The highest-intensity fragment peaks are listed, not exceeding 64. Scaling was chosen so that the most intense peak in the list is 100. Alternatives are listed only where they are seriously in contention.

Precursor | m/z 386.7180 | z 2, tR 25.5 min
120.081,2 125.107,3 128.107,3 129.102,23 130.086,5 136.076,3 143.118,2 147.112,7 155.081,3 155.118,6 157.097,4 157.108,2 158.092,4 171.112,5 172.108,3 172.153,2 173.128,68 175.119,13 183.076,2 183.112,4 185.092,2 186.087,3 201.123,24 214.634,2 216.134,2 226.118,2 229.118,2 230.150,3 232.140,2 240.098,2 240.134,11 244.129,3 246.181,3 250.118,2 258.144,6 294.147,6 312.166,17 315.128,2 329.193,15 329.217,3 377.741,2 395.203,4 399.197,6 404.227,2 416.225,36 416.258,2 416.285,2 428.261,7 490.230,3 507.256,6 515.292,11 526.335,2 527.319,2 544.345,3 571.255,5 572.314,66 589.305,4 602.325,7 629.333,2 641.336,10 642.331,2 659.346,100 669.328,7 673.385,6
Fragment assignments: 129.102 = int. GV-CO, 155.081 = int. PG, 157.097 = int. GV, 157.108 = y1-H2O, 158.092 = y1-NH3, 173.128 = a2, 175.119 = y1, 183.112 = b2-H2O, 185.092 = int. SP, 201.123 = b2, 226.118 = int. SGV-H2O, 230.150 = a3, 232.140 = y2, 240.134 = b3-H2O, 244.129 = int. SGV, 258.144 = b3, 312.166 = y3-NH3, 329.193 = y3, 399.197 = y4-NH3, 416.225 = y4, 515.292 = y5, 572.314 = y6, 641.336 = y7-H2O, 659.346 = y7
Potential peptides: {"LSGVSPGR": 0.99}
PTMs: none
Monoisotopic mass: 771.4239 Da
Observed mass: 771.421 Da
Specificity: one end was not made by the enzyme

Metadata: Derived from Marchantia polymorpha. The protease used was trypsin. Instrument = Orbitrap Exploris 480; fragmentation = HCD.